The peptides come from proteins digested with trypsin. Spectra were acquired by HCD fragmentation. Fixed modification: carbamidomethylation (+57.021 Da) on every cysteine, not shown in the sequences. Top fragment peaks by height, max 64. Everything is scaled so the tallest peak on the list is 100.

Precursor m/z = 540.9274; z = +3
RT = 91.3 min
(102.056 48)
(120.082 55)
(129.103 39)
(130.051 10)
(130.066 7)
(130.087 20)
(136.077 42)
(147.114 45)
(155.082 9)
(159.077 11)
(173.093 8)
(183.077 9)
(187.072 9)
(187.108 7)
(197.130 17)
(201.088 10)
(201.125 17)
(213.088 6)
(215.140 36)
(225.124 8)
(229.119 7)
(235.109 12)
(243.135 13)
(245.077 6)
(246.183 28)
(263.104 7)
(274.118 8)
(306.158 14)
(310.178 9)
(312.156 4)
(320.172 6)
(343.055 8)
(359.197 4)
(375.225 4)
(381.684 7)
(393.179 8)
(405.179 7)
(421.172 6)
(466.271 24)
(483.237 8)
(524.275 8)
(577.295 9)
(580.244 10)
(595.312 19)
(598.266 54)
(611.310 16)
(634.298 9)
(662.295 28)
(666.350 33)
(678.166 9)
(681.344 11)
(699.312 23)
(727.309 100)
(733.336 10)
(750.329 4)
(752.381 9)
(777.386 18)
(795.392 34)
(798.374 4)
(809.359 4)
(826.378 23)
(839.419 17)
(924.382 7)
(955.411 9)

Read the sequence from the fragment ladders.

Precursor m/z 540.9274 at 3+ works out to 1619.760 Da neutral mass.

The y series is read from the C-terminus and starts from water plus a proton (19.018):
y1 147.114: +128.096 = K
y2 246.183: +99.069 = V
y4 466.271: +220.088 = perhaps G + Y (order unknown)
y5 595.312: +129.041 = E
y6 666.350: +71.038 = A
y7 795.392: +129.042 = E
Difference between MH+ and the last y ion: 825.38 = a gap that this step does not resolve

b ladder, starting at 1.007 for a proton, read from the N-terminus:
b2 320.172: +319.165 = perhaps R + Y (order unknown)
b3 483.237: +163.065 = Y
b4 598.266: +115.029 = D
b5 727.309: +129.043 = E
b6 826.378: +99.069 = V

So far the sequence reads {319.165}YDEVEAE{220.088}VK, with masses in place of the unread parts.

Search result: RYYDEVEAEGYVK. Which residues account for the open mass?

319.165: RY, 319.164 by calculation
220.088: GY, 220.085 by calculation
Whole peptide: calculated 1619.747 Da, measured 1619.760.

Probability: 0.99
Peak labels: 727.309: b5, 598.266: b4, 102.056: imm(E), 147.114: y1, 136.077: imm(Y), 129.103: y1-H2O, 795.392: y7, 666.350: y6, 246.183: y2, 466.271: y4, 826.378: b6, 699.312: a5, 130.087: y1-NH3, 595.312: y5, 777.386: y7-H2O, 201.125: internal-EV-CO, 159.077: internal-EG-CO, 201.088: internal-EA, 187.072: internal-EG, 183.077: internal-EA-H2O, 577.295: y5-H2O, 225.124: y4-NH3^2, 173.093: internal-EA-CO, 483.237: b3, 229.119: internal-EV, 405.179: b6-NH3^2, 421.172: internal-AEGY, 245.077: internal-DE, 320.172: b2